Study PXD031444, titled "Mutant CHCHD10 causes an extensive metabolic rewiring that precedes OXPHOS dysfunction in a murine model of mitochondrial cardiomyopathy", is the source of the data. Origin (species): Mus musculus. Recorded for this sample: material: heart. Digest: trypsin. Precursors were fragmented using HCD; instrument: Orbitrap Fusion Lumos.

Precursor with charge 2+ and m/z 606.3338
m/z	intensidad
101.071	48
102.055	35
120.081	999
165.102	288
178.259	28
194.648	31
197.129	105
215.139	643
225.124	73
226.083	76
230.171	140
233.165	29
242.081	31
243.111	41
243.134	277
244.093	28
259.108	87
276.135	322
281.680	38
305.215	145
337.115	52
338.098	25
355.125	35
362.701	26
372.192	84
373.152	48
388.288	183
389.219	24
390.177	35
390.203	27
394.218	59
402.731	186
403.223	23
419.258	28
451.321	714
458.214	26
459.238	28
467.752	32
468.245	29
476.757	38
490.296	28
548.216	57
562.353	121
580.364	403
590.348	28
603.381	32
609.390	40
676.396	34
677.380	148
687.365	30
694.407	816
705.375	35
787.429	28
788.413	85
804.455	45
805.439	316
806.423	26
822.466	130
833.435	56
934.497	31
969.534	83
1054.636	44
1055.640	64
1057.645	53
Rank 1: EIFQNEK(+304.21)
Conf.: 0.99
Formula: C48[13C]7H87N11[15N]2O17
Bond coverage: 5 of 6
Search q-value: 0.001
Measured neutral mass: 1210.653 Da
Order not shown by the fragments: E1-I2
Fragment annotation: 451.32 y1; 580.36 y2; 694.41 y3; 822.47 y4; 969.53 y5; 243.13 b2; 390.20 b3; 562.35 y2-H2O; 676.40 y3-H2O; 677.38 y3-NH3; 804.46 y4-H2O; 805.44 y4-NH3; 402.73 y4-H2O^2; 403.22 y4-NH3^2; 476.76 y5-NH3^2; 225.12 b2-H2O; 372.19 b3-H2O; 102.06 a1; 215.14 a2; 226.08 internal NE-H2O; 243.11 internal QN; 244.09 internal NE; 276.14 internal FQ; 389.22 internal IFQ; 390.18 internal FQN; 101.07 Q immonium; 120.08 F immonium; 305.22 intact tag